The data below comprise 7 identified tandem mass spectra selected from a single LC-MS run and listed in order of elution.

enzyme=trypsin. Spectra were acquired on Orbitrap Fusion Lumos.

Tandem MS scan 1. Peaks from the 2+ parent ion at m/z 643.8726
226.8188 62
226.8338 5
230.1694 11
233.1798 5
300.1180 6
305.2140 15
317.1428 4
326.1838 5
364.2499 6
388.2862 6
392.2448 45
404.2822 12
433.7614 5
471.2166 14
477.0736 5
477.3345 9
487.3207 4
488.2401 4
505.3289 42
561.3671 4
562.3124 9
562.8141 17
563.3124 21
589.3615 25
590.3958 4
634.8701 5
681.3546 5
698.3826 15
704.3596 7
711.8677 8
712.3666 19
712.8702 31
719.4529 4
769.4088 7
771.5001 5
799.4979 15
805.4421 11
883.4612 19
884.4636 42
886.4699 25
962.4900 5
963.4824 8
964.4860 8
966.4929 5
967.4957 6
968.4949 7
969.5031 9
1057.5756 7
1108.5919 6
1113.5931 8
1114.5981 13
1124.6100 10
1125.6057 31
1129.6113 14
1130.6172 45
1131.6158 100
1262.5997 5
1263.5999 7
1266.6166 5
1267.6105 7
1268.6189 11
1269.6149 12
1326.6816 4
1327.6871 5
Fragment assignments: {"488.24": "y(4)+", "698.38": "y(6)+ +PL", "883.46": "y(8)+ +GQ", "404.28": "b(1)+ +(tmtpro)-V", "589.36": "b(3)+ +GQ", "799.50": "b(5)+ +PL", "471.22": "y(4)-NH3+", "681.35": "y(6)-NH3+", "561.37": "a(3)+", "771.50": "a(5)+", "634.87": "precursor-H2O++", "305.21": "whole tag"}
What it could be: {"(tmtpro)-VGQPLPSER": "high"}
Mods: a TMTpro tag on the N-terminus | Backbone bonds with an ion: 3 of 8 | Observed mass: 1285.731 Da

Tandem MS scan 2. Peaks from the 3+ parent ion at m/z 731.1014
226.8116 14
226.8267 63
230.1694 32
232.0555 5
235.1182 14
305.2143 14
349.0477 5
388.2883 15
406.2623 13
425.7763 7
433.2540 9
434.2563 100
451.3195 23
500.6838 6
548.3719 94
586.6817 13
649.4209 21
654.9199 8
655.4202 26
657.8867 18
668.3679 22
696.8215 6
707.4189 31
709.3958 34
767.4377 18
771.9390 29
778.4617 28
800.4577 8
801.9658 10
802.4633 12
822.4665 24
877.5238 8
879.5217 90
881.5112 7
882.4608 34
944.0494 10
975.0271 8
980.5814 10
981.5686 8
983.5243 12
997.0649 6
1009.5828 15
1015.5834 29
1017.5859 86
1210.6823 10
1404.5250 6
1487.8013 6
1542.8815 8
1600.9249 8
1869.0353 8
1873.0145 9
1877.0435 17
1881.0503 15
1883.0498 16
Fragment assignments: {"451.32": "y(1)+ +K(tmtpro)", "548.37": "y(2)+ +P", "649.42": "y(3)+ +T", "778.46": "y(4)+ +E", "877.52": "y(5)+ +V", "655.42": "y(6)++ +K(tmtpro)", "879.52": "y(10)++", "586.68": "y(10)+++", "434.26": "b(1)+ +(tmtpro)-E", "668.37": "b(3)+ +PH", "767.44": "b(4)+ +V", "882.46": "b(5)+ +D", "657.89": "b(6)++ +K(tmtpro)", "707.42": "b(7)++ +V", "1542.88": "b(8)+ +E", "771.94": "b(8)++", "822.47": "b(9)++ +T", "406.26": "a(1)+", "235.12": "int. PH", "881.51": "int. PHVDK(tmtpro)", "980.58": "int. PHVDK(tmtpro)V", "305.21": "whole tag"}
What it could be: {"(tmtpro)-EPHVDK(tmtpro)VETPK(tmtpro)": "very high"}
Mods: a TMTpro tag on the N-terminus, a TMTpro tag on K6 and a TMTpro tag on K11 | Backbone bonds with an ion: 9 of 10 | Observed mass: 2190.282 Da

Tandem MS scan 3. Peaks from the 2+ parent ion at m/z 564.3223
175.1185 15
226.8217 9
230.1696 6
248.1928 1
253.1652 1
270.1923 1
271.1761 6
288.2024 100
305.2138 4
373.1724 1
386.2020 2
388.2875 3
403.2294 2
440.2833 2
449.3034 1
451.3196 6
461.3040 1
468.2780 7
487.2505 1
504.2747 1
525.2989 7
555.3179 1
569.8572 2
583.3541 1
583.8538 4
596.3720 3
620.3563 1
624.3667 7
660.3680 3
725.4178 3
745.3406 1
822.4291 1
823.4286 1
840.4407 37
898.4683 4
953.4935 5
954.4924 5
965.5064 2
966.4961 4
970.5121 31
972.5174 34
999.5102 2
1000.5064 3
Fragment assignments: {"175.12": "y(1)+ +R", "288.20": "y(2)+ +L", "403.23": "y(3)+ +D", "504.27": "y(4)+ +T", "660.37": "y(6)+ +GV", "468.28": "b(1)+ +(tmtpro)-Y", "525.30": "b(2)+ +G", "624.37": "b(3)+ +V", "725.42": "b(4)+ +T", "840.44": "b(5)+ +D", "270.19": "y(2)-H2O+", "271.18": "y(2)-NH3+", "386.20": "y(3)-NH3+", "487.25": "y(4)-NH3+", "822.43": "b(5)-H2O+", "440.28": "a(1)+", "596.37": "a(3)+", "555.32": "precursor-H2O++", "373.17": "int. GVTD", "305.21": "whole tag"}
What it could be: {"(tmtpro)-YGVTDLR": "very high"}
Mods: a TMTpro tag on the N-terminus | Backbone bonds with an ion: 6 of 6 | Observed mass: 1126.630 Da

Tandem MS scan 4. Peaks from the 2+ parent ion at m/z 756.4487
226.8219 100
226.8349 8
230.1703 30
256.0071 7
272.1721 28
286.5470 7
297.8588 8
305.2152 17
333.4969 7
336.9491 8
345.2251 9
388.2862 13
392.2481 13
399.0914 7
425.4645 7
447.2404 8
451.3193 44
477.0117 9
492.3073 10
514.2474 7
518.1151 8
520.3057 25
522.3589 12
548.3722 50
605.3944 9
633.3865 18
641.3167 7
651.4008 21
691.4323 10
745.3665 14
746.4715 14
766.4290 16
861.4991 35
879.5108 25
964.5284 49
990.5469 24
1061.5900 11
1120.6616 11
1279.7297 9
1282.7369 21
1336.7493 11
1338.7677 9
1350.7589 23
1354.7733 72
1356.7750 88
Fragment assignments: {"451.32": "y(1)+ +K(tmtpro)", "522.36": "y(2)+ +A", "651.40": "y(3)+ +E", "766.43": "y(4)+ +D", "879.51": "y(5)+ +L", "1120.66": "y(7)+ +QI", "392.25": "b(1)+ +(tmtpro)-S", "520.31": "b(2)+ +Q", "633.39": "b(3)+ +I", "746.47": "b(4)+ +L", "861.50": "b(5)+ +D", "990.55": "b(6)+ +E", "1061.59": "b(7)+ +A", "492.31": "a(2)+", "605.39": "a(3)+", "305.22": "whole tag"}
What it could be: {"(tmtpro)-SQILDEAK(tmtpro)": "very high"}
Mods: a TMTpro tag on the N-terminus and a TMTpro tag on K8 | Backbone bonds with an ion: 7 of 7 | Observed mass: 1510.883 Da

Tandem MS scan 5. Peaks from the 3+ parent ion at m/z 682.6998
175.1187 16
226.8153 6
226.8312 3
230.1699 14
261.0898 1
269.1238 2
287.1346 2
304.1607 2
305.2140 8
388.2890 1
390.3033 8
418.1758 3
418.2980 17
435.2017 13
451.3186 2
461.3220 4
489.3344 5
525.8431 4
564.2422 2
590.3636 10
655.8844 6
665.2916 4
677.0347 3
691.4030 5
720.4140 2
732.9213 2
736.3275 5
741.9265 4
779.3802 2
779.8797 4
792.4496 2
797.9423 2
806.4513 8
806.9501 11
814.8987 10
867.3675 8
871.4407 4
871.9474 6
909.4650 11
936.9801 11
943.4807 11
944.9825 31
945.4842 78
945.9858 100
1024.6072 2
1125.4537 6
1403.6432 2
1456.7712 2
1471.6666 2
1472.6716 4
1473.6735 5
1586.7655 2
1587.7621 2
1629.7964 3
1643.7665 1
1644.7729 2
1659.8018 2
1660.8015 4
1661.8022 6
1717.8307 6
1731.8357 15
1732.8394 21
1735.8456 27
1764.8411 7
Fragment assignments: {"175.12": "y(1)+ +R", "304.16": "y(2)+ +E", "435.20": "y(3)+ +M", "564.24": "y(4)+ +E", "665.29": "y(5)+ +T", "736.33": "y(6)+ +A", "867.37": "y(7)+ +M", "1125.45": "y(9)+ +EE", "779.38": "y(10)++ +K(tmtpro)", "814.90": "y(11)++ +A", "418.30": "b(1)+ +(tmtpro)-I", "489.33": "b(2)+ +A", "461.32": "b(3)++ +K(tmtpro)", "525.84": "b(4)++ +E", "590.36": "b(5)++ +E", "655.88": "b(6)++ +M", "691.40": "b(7)++ +A", "741.93": "b(8)++ +T", "806.45": "b(9)++ +E", "287.13": "y(2)-NH3+", "418.18": "y(3)-NH3+", "732.92": "b(8)-H2O++", "797.94": "b(9)-NH3++", "390.30": "a(1)+", "305.21": "whole tag", "779.88": "y(10)++ isotope", "806.95": "b(9)++ isotope"}
What it could be: {"(tmtpro)-IAK(tmtpro)EEMATEMER": "very high"}
Mods: a TMTpro tag on the N-terminus and a TMTpro tag on K3 | Backbone bonds with an ion: 11 of 11 | Observed mass: 2045.078 Da

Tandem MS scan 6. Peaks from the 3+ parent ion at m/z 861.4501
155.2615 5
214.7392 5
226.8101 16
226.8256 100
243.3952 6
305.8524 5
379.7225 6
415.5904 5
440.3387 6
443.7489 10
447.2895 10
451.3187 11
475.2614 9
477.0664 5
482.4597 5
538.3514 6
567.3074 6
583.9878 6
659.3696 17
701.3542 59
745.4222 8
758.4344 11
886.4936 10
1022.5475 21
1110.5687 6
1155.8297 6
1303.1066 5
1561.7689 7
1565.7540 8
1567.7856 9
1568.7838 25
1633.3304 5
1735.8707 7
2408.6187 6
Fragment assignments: {"451.32": "y(1)+ +K(tmtpro)", "538.35": "y(2)+ +S", "1110.57": "y(7)+", "447.29": "b(2)+ +(tmtpro)-AA", "659.37": "b(4)+ +PD", "758.43": "b(5)+ +V", "886.49": "b(6)+ +Q", "1565.75": "y(11)-H2O+"}
What it could be: {"(tmtpro)-AAPDVQLLMNDSQNDQSK(tmtpro)": "high"}
Mods: a TMTpro tag on the N-terminus and a TMTpro tag on K18 | Backbone bonds with an ion: 7 of 17 | Observed mass: 2581.328 Da

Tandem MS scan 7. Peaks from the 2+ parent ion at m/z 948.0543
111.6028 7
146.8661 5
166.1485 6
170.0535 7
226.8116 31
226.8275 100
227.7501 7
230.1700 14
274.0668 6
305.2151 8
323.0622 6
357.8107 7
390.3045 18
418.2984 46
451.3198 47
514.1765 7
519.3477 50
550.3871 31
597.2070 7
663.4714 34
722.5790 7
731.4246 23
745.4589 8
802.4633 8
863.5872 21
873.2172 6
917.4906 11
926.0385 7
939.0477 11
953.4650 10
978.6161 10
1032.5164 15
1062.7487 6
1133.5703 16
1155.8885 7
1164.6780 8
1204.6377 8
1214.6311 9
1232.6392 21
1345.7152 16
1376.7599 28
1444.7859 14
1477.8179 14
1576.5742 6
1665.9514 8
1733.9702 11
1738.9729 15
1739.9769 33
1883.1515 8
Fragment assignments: {"451.32": "y(1)+ +K(tmtpro)", "550.39": "y(2)+ +V", "663.47": "y(3)+ +L", "863.59": "y(5)+ +TV", "978.62": "y(6)+ +D", "1164.68": "y(8)+ +AD", "1376.76": "y(10)+ +PD", "1477.82": "y(11)+ +T", "418.30": "b(1)+ +(tmtpro)-L", "519.35": "b(2)+ +T", "731.42": "b(4)+ +PD", "802.46": "b(5)+ +A", "917.49": "b(6)+ +D", "1032.52": "b(7)+ +D", "1133.57": "b(8)+ +T", "1232.64": "b(9)+ +V", "1345.72": "b(10)+ +L", "1444.79": "b(11)+ +V", "1214.63": "b(9)-H2O+", "390.30": "a(1)+", "1204.64": "a(9)+", "939.05": "precursor-H2O++", "514.18": "int. PDADD", "305.22": "whole tag"}
What it could be: {"(tmtpro)-LTPDADDTVLVK(tmtpro)": "very high"}
Mods: a TMTpro tag on the N-terminus and a TMTpro tag on K12 | Backbone bonds with an ion: 10 of 11 | Observed mass: 1894.094 Da